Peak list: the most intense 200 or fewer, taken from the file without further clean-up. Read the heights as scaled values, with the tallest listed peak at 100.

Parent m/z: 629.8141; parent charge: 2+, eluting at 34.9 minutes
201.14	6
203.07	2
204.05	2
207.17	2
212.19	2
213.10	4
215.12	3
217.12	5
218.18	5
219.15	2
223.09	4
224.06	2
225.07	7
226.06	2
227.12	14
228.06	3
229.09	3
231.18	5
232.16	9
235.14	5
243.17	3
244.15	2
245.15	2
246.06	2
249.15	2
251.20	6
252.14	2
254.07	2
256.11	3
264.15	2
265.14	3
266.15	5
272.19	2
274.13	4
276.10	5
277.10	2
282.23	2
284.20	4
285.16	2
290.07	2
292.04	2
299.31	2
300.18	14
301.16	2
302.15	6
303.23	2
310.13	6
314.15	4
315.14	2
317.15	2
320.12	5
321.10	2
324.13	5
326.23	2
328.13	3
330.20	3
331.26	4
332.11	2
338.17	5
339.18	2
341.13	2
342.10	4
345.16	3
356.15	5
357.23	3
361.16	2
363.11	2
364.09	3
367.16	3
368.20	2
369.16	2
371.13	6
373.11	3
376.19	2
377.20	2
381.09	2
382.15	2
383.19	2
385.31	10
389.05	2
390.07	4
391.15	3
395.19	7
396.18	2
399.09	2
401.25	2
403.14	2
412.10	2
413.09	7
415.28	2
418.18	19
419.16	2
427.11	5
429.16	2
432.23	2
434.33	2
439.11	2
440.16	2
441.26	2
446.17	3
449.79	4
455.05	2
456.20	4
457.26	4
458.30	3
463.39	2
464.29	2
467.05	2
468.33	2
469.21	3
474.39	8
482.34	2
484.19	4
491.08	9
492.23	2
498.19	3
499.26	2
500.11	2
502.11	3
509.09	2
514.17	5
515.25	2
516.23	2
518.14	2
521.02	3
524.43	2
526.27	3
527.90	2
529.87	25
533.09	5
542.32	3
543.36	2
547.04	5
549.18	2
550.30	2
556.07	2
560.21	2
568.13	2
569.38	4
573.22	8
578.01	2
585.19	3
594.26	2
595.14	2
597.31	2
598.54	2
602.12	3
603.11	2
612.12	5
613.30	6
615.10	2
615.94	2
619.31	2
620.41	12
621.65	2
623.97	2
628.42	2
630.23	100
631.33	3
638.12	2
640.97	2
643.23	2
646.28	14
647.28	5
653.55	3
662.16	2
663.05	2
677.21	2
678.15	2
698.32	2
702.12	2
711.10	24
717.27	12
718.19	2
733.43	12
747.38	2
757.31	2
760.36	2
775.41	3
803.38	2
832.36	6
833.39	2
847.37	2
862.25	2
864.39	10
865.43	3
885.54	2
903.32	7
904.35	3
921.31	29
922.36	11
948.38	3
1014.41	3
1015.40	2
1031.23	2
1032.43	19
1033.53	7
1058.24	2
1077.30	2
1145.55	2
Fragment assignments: 232.16 y2 +GR, 361.16 y3 +E, 418.18 y4 +G, 533.09 y5 +D, 646.28 y6 +L, 717.27 y7 +A, 864.39 y8 +F, 921.31 y9 +G, 529.87 y10^2 +H, 1145.55 y11 +S, 573.22 y11^2, 201.14 b2 +LS, 338.17 b3 +H, 395.19 b4 +G, 542.32 b5 +F, 613.30 b6 +A, 215.12 y2-NH3, 847.37 y8-NH3, 320.12 b3-H2O, 377.20 b4-H2O, 310.13 a3, 367.16 a4, 396.18 b4+i, 419.16 y4+i, 647.28 y6+i, 718.19 y7+i, 865.43 y8+i, 922.36 y9+i
Call: LSHGFALDGEGR (99%)
PTMs: none; Formula: C54H83N17O18; Calculated monoisotopic mass: 1257.6102 Da; Mass error: +2.7 ppm; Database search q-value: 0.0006; Protein: Isoleucine--tRNA ligase (ileS, Q45477); Location: 582-593; Protein's organism: Bacillus subtilis; Neutral mass: 1257.614 Da

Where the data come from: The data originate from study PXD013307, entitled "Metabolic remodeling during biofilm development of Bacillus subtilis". Organism(s): Bacillus subtilis subsp. subtilis NCIB 3610 = ATCC 6051 = DSM 10. Sample details: strain: NCIB 3610; material: pellicle biofilm cells; time: 28 h. The digest was prepared with trypsin. Fragmentation mode: HCD. Fragment m/z values are accurate only to about 0.5.